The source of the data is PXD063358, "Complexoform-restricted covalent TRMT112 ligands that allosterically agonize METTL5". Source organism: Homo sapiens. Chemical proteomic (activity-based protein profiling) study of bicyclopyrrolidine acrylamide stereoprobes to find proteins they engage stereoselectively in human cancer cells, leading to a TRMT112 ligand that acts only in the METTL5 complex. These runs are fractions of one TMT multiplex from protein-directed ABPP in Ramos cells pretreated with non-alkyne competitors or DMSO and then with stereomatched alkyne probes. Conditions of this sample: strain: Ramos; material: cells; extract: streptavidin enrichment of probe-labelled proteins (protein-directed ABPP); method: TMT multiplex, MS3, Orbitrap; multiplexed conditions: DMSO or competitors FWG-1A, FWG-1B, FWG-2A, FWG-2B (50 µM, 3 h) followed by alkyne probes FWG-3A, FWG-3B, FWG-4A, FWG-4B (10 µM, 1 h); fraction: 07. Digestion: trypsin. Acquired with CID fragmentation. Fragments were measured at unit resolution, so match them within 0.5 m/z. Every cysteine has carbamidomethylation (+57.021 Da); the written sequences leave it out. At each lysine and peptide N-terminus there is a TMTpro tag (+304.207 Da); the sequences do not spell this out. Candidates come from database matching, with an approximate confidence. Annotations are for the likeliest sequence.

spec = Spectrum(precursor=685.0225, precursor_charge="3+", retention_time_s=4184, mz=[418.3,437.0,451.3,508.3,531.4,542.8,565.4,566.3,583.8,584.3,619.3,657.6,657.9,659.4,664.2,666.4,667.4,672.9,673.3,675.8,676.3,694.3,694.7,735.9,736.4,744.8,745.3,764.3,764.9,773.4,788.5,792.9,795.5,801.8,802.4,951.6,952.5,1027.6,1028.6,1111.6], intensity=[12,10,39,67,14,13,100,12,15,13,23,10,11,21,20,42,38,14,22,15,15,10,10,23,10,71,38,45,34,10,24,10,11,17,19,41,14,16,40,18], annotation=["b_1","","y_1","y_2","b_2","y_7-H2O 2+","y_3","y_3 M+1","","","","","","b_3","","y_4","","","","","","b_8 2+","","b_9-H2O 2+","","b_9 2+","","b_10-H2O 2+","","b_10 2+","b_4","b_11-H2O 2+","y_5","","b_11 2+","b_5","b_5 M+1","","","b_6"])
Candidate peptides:
  LLQEYCM[+15.9949]ETGGK [0.99]
Chemical formula: C76[13C]14H147N17[15N]4O28S2; Precursor error: -2.9 ppm; Matched intensity: 62%; Cleavages seen: 11 of 11; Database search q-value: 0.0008; Protein match: 1-phosphatidylinositol 4,5-bisphosphate phosphodiesterase gamma-2 (PLCG2, P16885); Organism: Homo sapiens; Residues whose order the peaks leave open: none